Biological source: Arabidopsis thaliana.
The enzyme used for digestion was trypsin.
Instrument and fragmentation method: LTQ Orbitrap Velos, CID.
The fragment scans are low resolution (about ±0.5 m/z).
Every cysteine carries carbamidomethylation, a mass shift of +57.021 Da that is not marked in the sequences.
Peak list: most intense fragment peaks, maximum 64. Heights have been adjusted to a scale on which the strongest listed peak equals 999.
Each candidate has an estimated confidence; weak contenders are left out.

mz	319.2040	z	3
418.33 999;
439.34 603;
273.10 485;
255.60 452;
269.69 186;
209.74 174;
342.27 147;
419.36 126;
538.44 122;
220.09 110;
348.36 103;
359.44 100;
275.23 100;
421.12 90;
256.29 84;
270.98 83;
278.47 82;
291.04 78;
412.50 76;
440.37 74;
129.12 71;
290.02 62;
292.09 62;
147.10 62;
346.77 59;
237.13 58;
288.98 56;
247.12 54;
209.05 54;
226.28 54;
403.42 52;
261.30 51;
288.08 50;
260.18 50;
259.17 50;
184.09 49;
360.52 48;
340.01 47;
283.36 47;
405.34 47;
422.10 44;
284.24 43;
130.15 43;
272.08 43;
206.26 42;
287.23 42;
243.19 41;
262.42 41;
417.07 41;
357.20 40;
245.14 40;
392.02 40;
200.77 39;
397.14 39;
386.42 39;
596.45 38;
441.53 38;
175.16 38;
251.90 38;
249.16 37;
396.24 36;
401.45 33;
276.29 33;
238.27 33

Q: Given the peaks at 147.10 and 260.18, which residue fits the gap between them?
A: A difference of 113.08 is observed; it matches leucine or isoleucine (L/I), residue mass 113.08.

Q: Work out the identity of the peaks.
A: 147.10 = y1, 209.74 = y4^2+, 220.09 = b4^2+, 260.18 = y2, 269.69 = b5^2+, 342.27 = b3, 418.33 = y4, 419.36 = y4 M+1, 439.34 = b4, 440.37 = b4 M+1, 538.44 = b5

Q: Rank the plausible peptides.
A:
  NKVPVTGLK - secure, 99%